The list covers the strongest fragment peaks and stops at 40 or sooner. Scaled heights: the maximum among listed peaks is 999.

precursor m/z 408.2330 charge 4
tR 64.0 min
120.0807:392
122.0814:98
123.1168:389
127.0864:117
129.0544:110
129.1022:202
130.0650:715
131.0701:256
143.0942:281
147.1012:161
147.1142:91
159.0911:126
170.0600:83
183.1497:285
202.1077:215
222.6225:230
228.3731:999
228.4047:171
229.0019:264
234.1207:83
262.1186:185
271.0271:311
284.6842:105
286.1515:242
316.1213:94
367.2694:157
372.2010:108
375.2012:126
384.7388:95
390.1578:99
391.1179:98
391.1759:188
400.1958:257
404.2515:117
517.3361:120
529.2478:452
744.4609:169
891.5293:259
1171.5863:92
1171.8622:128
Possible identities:
1. REWGPIFNILKEK - confident, 99%
Molecular formula: C77H120N20O19
Calculated mass: 1628.9039 Da
Precursor error: -0.6 ppm
Matched intensity: 26%
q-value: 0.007
Protein: LINE-1 retrotransposable element ORF1 protein (L1RE1, Q9UN81)
Position in protein: 262-274
Species: Homo sapiens
Order taken from the database: R1-E2, W3-G4, P5-I6, N8-I9, K11-E12
Identified fragments: 529.2478 (b(4)+), 120.0807 (imm. F), 891.5293 (y(7)+), 286.1515 (b(2)+), 129.1022 (y(1)-H2O+), 744.4609 (y(6)+), 375.2012 (int(IFN)), 159.0911 (imm. W), 517.3361 (y(4)+), 404.2515 (y(3)+), 147.1142 (y(1)+)

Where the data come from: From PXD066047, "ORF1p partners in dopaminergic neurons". Species listed for the study: Homo sapiens and Mus musculus. Experimental condition: material: differentiated dopaminergic neurons. The enzyme used for digestion was trypsin. Fragmentation: HCD; instrument: Orbitrap Exploris 480.